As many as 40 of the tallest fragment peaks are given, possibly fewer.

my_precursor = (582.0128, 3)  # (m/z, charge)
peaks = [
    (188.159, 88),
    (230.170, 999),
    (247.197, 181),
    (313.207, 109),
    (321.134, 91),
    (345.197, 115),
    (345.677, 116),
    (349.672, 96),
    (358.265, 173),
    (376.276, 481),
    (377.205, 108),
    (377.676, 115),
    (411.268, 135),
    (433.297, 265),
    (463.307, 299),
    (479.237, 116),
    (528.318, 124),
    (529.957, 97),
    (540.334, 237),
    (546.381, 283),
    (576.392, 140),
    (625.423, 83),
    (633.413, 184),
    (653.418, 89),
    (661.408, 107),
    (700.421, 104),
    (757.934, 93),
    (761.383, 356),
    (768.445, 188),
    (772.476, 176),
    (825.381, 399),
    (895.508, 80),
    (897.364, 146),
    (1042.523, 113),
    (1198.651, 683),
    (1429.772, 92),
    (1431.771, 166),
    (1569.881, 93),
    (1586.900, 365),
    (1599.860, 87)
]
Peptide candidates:
#1 [TMT6plex]-DK[TMT6plex]FSFDLGK[TMT6plex], 99%
Chemical formula: C73[13C]12H133N14[15N]3O21 | Share of listed intensity explained: 41% | Bonds covered: 6 of 8 | Precursor neutral mass: 1743.017 Da | Order taken from the database: K2-F3, S4-F5
Marked peaks: 230.170 [whole tag], 1198.651 [b6], 376.276 [y1], 546.381 [y3], 433.297 [y2], 358.265 [y1-H2O], 345.197 [b1], 661.408 [y4], 700.421 [y8++], 895.508 [y6]

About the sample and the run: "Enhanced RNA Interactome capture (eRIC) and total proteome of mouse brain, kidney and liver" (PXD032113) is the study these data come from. The sample under study is from Mus musculus. Ex vivo enhanced RNA interactome capture (eRIC) was used to define the RNA-bound proteomes of mouse brain, kidney and liver, comparing UV-crosslinked organ cryosections with non-crosslinked controls and with the total proteome input. Recorded for this sample: strain: C57BL/6J; genotype: wild type. Proteins were cut into peptides with trypsin. Mass spectrometer used: Orbitrap Fusion Lumos.